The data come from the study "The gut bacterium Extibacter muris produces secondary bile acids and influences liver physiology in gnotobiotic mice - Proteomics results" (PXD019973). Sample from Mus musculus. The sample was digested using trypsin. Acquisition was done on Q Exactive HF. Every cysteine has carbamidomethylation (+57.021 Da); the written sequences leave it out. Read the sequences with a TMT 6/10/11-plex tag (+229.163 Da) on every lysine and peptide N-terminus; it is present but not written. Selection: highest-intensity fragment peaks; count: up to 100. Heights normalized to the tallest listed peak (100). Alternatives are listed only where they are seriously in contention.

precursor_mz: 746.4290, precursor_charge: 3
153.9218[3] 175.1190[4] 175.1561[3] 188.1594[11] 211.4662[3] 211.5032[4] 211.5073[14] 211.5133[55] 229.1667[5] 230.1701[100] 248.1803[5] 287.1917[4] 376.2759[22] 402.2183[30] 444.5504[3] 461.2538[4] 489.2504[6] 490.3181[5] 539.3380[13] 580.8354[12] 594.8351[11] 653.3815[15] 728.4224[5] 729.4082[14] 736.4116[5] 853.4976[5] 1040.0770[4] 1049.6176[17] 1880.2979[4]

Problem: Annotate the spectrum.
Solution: {"376.28": "y1 +K", "539.34": "y2 +Y", "653.38": "y3 +N", "853.50": "y5 +SI", "1049.62": "y7 +PV", "287.19": "b1 +G", "402.22": "b2 +D", "489.25": "b3 +S", "594.84": "b8^2+", "736.41": "b11^2+ +PVS", "461.25": "a3", "230.17": "intact tag"}

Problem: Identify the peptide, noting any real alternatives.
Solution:
  GDSPASSKPVSINYK, probability 0.99

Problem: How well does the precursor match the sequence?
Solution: A theoretical m/z of 746.4297 puts the error at -0.9 ppm.